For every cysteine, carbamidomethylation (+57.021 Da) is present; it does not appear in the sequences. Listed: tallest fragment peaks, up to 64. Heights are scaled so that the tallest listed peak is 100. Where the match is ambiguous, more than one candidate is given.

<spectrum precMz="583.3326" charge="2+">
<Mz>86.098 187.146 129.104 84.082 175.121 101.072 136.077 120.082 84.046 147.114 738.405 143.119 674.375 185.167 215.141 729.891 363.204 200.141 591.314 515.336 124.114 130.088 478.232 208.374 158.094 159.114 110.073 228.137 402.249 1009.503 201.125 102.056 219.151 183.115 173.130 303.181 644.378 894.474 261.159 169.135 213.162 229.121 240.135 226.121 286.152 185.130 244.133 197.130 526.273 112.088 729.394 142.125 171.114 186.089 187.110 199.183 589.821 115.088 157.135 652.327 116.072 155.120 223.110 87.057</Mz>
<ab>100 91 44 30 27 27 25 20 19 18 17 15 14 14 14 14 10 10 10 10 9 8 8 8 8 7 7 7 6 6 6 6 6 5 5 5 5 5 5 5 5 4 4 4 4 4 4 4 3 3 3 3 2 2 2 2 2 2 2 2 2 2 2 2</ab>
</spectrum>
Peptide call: KDAYIW(ox)ILK
Estimated probability: 99%
Modifications: oxidation on W6
Elemental formula: C57H88N12O14
Calculated monoisotopic mass: 1164.6543 Da
Precursor error: -3.1 ppm
Bonds covered: 4 of 8
Observed mass: 1164.651 Da
Residues whose order the peaks leave open: K1-D2, A3-Y4, W6-L8
Ion assignments: 86.10 (imm. L/I) | 129.10 (y1-H2O) | 84.08 (imm. K-NH3) | 136.08 (imm. Y) | 147.11 (y1) | 591.31 (b5) | 130.09 (y1-NH3) | 478.23 (b4) | 226.12 (b2-H2O) | 244.13 (b2)

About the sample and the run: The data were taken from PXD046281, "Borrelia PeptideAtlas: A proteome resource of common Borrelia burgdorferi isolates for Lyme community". The sample originates from Borreliella burgdorferi. Recorded for this sample: strain: B31; time: stationary phase; method: Q Exactive.